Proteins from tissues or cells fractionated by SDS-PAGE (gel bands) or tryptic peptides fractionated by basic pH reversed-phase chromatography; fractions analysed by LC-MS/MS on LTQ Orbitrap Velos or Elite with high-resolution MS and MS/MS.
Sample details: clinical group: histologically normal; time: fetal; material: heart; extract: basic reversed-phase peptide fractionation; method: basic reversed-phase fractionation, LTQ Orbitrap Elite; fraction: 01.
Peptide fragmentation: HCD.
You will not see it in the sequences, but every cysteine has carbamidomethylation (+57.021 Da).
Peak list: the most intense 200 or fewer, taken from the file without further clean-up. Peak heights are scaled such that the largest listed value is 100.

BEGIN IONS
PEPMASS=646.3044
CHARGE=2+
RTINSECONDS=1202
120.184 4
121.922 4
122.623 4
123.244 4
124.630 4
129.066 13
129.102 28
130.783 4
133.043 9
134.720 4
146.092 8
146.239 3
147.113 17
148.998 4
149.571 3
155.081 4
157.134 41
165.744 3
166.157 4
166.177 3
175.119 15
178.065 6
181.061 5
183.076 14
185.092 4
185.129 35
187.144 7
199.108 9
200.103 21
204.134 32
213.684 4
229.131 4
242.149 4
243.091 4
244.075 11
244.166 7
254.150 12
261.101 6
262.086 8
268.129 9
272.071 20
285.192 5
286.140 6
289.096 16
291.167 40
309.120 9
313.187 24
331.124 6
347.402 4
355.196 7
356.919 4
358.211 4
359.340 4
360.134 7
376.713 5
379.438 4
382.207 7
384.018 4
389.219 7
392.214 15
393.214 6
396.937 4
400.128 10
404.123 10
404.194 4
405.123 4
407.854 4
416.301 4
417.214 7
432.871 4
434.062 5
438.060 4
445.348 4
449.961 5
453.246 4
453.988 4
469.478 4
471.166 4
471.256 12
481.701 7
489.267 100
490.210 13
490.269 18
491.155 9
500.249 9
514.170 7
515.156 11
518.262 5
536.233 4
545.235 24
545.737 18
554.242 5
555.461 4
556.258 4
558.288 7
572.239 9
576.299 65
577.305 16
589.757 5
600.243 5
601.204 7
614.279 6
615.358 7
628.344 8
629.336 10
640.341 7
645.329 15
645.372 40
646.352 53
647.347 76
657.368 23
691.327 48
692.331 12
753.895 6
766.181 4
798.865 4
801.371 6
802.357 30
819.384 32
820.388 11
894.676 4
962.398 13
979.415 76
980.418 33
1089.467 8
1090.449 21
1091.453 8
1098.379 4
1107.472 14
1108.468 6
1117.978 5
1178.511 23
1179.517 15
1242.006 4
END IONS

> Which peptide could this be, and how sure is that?
IAQCQDSPTSGK (0.90)

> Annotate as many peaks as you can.
y5	489.27
y9	979.42
y6	576.30
y7	691.33
a2	157.13
y3	291.17
b2	185.13
y9 isotope	980.42
y8	819.38
y2	204.13
y8-NH3	802.36
y1-H2O	129.10
b3	313.19
y10-H2O++	545.24
y11	1178.51
y10-NH3	1090.45
AQ internal	200.10
y5 isotope	490.27
y10-H2O++ isotope	545.74
y1	147.11
y6 isotope	577.31
QC internal	289.10
y4	392.21
y11 isotope	1179.52
y10	1107.47
y9++	490.21
y5-H2O	471.26
y7 isotope	692.33
y8 isotope	820.39
CQD internal	404.12
PT internal	199.11
SPT-H2O internal	268.13
imm. C(cam)	133.04
CQDS internal	491.16
y10-NH3 isotope	1091.45
y10-H2O	1089.47
AQC internal	360.13
y6-H2O	558.29
y9-NH3++	481.70
y4 isotope	393.21
y8-H2O	801.37
y10 isotope	1108.47
SPT internal	286.14
QDS internal	331.12
QC-CO internal	261.10
a3	285.19
y10++	554.24
y11++	589.76
SP internal	185.09
CQD internal isotope	405.12